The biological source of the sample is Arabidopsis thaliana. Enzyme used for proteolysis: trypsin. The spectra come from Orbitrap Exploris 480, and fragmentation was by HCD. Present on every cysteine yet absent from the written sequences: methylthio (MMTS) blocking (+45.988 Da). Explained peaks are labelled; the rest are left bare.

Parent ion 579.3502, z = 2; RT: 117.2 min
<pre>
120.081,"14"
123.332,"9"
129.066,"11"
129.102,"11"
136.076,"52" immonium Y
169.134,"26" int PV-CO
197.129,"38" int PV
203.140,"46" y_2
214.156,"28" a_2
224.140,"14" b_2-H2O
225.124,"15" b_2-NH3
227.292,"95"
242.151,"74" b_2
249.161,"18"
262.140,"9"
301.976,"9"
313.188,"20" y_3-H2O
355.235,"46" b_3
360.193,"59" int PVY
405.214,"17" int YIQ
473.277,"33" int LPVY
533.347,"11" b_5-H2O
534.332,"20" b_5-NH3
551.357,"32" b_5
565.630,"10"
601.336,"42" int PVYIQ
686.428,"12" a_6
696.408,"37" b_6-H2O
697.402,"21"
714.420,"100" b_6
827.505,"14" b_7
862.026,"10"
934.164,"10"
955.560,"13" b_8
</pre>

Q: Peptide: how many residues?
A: The peptide has 10 residues.

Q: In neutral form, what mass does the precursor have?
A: From (m/z − 1.00728) × 2 we get 1156.686 Da.

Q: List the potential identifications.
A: QLLPVYIQIA
Confidence: 99%